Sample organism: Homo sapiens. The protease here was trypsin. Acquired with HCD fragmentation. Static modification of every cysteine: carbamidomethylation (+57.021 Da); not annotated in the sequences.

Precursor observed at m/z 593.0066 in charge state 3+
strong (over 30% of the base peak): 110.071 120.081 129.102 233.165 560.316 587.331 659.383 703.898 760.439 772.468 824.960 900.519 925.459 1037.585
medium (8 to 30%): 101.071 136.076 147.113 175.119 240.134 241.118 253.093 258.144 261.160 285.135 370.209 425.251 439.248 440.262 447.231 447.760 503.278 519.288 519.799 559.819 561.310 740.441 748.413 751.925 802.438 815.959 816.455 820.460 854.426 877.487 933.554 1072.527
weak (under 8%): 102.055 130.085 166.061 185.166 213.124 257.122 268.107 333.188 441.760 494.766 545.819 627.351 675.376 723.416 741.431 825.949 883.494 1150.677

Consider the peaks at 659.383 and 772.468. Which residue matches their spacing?
Between the peaks lies a gap of 113.085, matching leucine or isoleucine (L/I), for which the residue mass is 113.084.

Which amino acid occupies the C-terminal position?
That is arginine (R).

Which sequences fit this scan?
1. KELGAQLHQLVLNSAR (confidence 99%)

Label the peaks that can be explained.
{"101.071": "Q immonium", "102.055": "E immonium", "110.071": "H immonium", "175.119": "y1", "240.134": "b2-H2O", "241.118": "b2-NH3", "258.144": "b2", "333.188": "y3", "370.209": "internal LGAQ", "439.248": "b8 2+", "441.760": "y8-H2O 2+", "447.231": "y4", "494.766": "b9-NH3 2+", "503.278": "b9 2+", "559.819": "b10 2+", "560.316": "y5", "587.331": "p-NH3 3+", "627.351": "b6", "659.383": "y6", "703.898": "y13 2+", "751.925": "y14-NH3 2+", "760.439": "y14 2+", "772.468": "y7", "815.959": "y15-H2O 2+", "816.455": "y15-NH3 2+", "824.960": "y15 2+", "877.487": "b8", "883.494": "y8-NH3", "900.519": "y8", "1037.585": "y9", "1150.677": "y10"}

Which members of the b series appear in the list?
b2, b6, b8, b9 and b10.

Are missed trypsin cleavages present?
After K1; 1 in total.

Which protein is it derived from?
Arf-GAP with coiled-coil, ANK repeat and PH domain-containing protein 1 (ACAP1, Q15027), residues 218 to 233.